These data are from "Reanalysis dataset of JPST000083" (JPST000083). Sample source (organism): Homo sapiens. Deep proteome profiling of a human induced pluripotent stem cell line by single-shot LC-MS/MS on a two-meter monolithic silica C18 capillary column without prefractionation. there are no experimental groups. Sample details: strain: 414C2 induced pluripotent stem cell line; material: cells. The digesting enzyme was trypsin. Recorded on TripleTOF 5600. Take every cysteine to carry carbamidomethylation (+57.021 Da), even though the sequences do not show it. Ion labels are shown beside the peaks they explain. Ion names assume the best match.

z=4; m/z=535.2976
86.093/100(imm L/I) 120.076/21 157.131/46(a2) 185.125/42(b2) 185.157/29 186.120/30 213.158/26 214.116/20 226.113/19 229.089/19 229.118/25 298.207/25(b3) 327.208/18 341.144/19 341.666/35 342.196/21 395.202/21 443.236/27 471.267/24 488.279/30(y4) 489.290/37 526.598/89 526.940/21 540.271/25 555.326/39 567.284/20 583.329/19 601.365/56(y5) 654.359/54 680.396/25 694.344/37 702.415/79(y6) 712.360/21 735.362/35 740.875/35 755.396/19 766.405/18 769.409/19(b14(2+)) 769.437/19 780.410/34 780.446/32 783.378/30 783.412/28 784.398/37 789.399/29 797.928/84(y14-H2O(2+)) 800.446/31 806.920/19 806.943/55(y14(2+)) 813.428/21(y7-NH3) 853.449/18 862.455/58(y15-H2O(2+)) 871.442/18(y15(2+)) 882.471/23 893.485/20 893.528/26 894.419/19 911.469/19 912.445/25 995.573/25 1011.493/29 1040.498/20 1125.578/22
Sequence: ALIVEPSRELAEQTLNNIK [strong]
Molecular formula: C93H160N26O31 | Calculated mass: 2137.1743 Da | Mass error: -6.1 ppm | Intensity explained: 32% | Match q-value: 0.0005 | Protein: ATP-dependent RNA helicase DDX1 (DDX1, Q92499) | Species: Homo sapiens | Measured neutral mass: 2137.161 Da | Residues the ladder does not order: A1-L2, P6-Q13, N16-K19